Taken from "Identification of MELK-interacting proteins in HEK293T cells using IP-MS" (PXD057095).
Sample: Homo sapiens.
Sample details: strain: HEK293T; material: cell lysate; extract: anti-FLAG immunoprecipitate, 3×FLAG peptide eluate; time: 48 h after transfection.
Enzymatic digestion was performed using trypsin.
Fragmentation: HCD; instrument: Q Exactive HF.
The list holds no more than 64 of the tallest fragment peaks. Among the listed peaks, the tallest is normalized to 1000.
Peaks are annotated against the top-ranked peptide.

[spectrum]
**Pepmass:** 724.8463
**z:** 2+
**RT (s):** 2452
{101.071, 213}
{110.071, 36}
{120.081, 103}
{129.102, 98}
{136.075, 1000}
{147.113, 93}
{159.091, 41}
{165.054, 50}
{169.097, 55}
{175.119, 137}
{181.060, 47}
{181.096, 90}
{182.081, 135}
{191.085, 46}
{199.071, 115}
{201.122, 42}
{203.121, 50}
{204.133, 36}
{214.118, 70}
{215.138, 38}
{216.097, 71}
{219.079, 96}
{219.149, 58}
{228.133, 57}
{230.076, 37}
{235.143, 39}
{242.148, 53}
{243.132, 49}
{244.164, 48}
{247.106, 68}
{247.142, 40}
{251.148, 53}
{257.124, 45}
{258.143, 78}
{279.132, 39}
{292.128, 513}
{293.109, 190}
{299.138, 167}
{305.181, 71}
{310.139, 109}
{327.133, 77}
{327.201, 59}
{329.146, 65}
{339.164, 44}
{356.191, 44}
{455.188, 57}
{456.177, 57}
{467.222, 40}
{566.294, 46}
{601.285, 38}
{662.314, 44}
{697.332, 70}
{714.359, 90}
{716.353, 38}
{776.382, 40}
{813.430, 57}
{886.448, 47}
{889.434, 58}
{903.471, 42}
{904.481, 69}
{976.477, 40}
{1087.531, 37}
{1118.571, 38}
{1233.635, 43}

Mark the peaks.
y1 +Y = 182.081, y2 +Q = 310.139, b6 = 714.359, b7 +V = 813.430, y2-H2O = 292.128, y2-NH3 = 293.109, y3-H2O = 455.188, y3-NH3 = 456.177, b6-NH3 = 697.332, a2 = 203.121, internal-NLV = 327.201, internal-QNL = 356.191, immonium Q = 101.071, immonium Y = 136.075

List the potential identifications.
- VMQQNLVYYQY (0.99)

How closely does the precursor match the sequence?
By calculation the m/z is 724.8476, which means an error of -1.8 ppm.

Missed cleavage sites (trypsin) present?
Zero.

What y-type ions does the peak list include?
y1 and y2.

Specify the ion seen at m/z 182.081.
Ion: y1. m/z: 182.081. Corresponds to the last residue (Y), charge 1+.